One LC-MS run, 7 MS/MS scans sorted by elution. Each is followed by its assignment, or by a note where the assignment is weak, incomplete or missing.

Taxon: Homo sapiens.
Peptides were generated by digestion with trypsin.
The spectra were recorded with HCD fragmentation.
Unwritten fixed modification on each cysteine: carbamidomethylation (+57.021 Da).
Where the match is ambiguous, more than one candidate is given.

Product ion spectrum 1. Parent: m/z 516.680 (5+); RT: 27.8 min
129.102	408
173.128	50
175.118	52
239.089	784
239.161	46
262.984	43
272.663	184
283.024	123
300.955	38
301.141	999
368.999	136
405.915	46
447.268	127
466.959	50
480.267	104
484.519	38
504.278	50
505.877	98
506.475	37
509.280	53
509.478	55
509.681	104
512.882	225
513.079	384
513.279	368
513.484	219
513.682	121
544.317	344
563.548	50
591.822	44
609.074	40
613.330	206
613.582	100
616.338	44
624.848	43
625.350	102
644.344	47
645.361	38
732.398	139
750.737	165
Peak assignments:
ion	m/z
y1+	175.118
y5++	272.663
y4+	447.268
precursor-H2O^5	513.079
precursor-NH3^5	513.279
precursor-NH3^5 iso1	513.484
precursor-NH3^5 iso2	513.682
y5+	544.317
y12-NH3++	616.338
y12++	624.848
b5+	644.344
y6+	645.361
y7+	732.398
Proposed sequence: KSLWEQ(+0.98)KGGSKTSSTIKSTPSGKR (moderate, 75%); else KSLWEQKGGSKTSSTIKSTPSGKR isolated at M+1 (very weak, 15%)
Either deamidation, or the instrument picked a heavier isotope.
Taxon: Homo sapiens
Measured neutral mass: 2578.364 Da

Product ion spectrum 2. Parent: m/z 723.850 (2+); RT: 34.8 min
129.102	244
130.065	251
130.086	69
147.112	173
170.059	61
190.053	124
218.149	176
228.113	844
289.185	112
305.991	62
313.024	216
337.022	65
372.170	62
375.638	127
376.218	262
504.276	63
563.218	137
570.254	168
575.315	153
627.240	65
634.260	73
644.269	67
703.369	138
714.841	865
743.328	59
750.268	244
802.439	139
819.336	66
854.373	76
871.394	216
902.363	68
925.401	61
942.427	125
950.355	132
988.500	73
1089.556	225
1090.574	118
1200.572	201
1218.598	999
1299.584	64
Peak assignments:
ion	m/z
y1-H2O+	129.102
y1-NH3+	130.086
y1+	147.112
y2+	218.149
y3+	289.185
y4+	376.218
y5+	504.276
y6+	575.315
b5-H2O+	627.240
y7+	703.369
precursor-H2O++	714.841
y8+	802.439
b7-H2O+	854.373
b8-H2O+	925.401
y10+	988.500
y11+	1089.556
y12-H2O+	1200.572
y12+	1218.598
Proposed sequence: (+42.01)-WETGEVQAQSAAK (strong, 90%)
Calculated mass: 1445.6787 Da
Taxon: Homo sapiens
Measured neutral mass: 1445.685 Da
Order not fixed by the main ion series: G4-E5

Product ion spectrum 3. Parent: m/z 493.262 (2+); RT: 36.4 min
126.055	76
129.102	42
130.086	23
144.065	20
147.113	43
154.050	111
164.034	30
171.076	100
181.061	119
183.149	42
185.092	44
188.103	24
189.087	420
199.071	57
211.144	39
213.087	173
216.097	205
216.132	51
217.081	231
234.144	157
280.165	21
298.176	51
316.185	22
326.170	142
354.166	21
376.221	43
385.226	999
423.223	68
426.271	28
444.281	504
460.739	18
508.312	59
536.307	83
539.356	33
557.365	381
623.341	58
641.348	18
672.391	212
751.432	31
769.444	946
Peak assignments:
ion	m/z
y1-H2O+	129.102
y1-NH3+	130.086
y1+	147.113
LP-CO internal	183.149
PD-CO internal	185.092
a2+	189.087
b2-H2O+	199.071
LP internal	211.144
PD internal	213.087
y2-H2O+	216.132
b2+	217.081
y2+	234.144
PIS-H2O internal	280.165
PIS internal	298.176
PDL internal	326.170
y7-H2O++	376.221
y7++	385.226
PDLP internal	423.223
y4-H2O+	426.271
y4+	444.281
PDLPI internal	536.307
y5-H2O+	539.356
y5+	557.365
PDLPIS internal	623.341
y6+	672.391
y7-H2O+	751.432
y7+	769.444
Proposed sequence: SQ(+0.98)PDLPISK (very strong, 98%)
Calculated mass: 984.5128 Da
Taxon: Homo sapiens
Measured neutral mass: 984.509 Da
Order not fixed by the main ion series: S1-Q2, P6-I7

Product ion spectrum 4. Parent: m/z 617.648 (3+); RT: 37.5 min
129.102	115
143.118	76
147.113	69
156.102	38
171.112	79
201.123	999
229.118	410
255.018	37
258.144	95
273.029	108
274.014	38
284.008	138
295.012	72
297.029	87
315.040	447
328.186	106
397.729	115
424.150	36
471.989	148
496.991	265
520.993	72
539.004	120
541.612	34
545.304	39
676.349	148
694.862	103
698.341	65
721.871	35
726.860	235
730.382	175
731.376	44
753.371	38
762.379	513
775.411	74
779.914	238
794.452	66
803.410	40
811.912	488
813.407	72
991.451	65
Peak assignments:
ion	m/z
y1-H2O+	129.102
VA-CO internal	143.118
y1+	147.113
VA internal	171.112
a2+	201.123
b2+	229.118
y2-NH3+	258.144
b3+	328.186
y14+++	541.612
y12-CH4SO++	694.862
y12++	726.860
y13-CH4SO++	730.382
y13-H2O++	753.371
y13++	762.379
y14-CH4SO++	779.914
y14++	811.912
Proposed sequence: DIVAGDM(+15.99)SKKSLWEQK (strong, 90%)
Calculated mass: 1849.9244 Da
Taxon: Homo sapiens
Measured neutral mass: 1849.922 Da
Order not fixed by the main ion series: D1-I2, G5-Q15

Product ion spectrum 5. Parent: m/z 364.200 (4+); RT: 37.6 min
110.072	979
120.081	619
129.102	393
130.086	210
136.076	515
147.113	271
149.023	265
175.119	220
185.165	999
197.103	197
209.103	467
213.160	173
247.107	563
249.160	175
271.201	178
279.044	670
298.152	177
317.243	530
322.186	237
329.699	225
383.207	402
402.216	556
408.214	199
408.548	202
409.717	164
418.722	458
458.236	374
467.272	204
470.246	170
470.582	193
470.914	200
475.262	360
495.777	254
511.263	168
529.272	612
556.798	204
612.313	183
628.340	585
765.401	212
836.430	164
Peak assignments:
ion	m/z
H immonium	110.072
y1-H2O+	129.102
y1-NH3+	130.086
Y immonium	136.076
y1+	147.113
a2+	185.165
AH internal	209.103
b2+	213.160
LAH internal	322.186
y7++	383.207
y8-H2O++	409.717
y8++	418.722
y4+	458.236
y9++	475.262
y5-H2O+	511.263
y5+	529.272
y10++	556.798
y11-H2O++	612.313
y6+	628.340
y7+	765.401
y8+	836.430
Proposed sequence: VIQ(+0.98)YLAHVASSHK (very strong, 98%)
Calculated mass: 1452.7725 Da
Taxon: Homo sapiens
Measured neutral mass: 1452.771 Da
Order not fixed by the main ion series: V1-I2, S10-H12

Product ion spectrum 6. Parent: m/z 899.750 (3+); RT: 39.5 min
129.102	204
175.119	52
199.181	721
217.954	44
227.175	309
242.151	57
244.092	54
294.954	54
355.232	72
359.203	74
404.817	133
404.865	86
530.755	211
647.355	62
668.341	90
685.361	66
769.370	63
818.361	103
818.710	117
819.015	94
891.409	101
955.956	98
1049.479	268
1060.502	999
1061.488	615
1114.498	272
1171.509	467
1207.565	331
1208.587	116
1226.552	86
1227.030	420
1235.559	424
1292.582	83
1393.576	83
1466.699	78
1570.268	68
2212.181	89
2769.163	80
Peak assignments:
ion	m/z
y1+	175.119
a2+	199.181
b2+	227.175
IQ internal	242.151
QD internal	244.092
b3+	355.232
y3+	359.203
y10++	530.755
y12++	668.341
y14++	769.370
y15-NH3++	818.361
y16++	891.409
y19++	1049.479
y10+	1060.502
y21++	1171.509
y11+	1207.565
y22-H2O++	1226.552
y22-NH3++	1227.030
y22++	1235.559
y13+	1466.699
Proposed sequence: IIQDESTQEDAMKFPSSQSSQPSR isolated at M+1 (strong, 90%)
Calculated mass: 2695.2395 Da
Taxon: Homo sapiens
Measured neutral mass: 2696.228 Da (M+1 peak)
Order not fixed by the main ion series: D4-E5, S6-Q8, E9-D10, P15-Q21, P22-S23

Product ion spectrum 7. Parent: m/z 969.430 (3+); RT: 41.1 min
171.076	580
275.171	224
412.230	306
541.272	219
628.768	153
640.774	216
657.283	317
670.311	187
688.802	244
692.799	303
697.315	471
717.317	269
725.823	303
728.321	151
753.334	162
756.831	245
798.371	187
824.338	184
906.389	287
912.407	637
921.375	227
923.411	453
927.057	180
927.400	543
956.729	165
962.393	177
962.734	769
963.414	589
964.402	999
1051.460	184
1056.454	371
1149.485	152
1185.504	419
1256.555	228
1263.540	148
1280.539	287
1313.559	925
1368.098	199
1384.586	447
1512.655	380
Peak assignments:
ion	m/z
y2+	275.171
y3+	412.230
y4+	541.272
y10++	628.768
y11++	657.283
y5+	670.311
y12++	692.799
y13++	728.321
y14++	756.831
y6+	798.371
b9-H2O+	906.389
y26+++	912.407
precursor-H2O+++	963.414
y8+	1056.454
b11-H2O+	1149.485
y9+	1185.504
y10+	1256.555
y11+	1313.559
y26++	1368.098
y12+	1384.586
y14+	1512.655
Proposed sequence: (+42.01)-EGPGPEDTVQDNLGAAGAEEEQEEHQK (strong, 90%)
Calculated mass: 2905.2486 Da
Taxon: Homo sapiens
Measured neutral mass: 2905.268 Da
Order not fixed by the main ion series: G2-L13, Q26-K27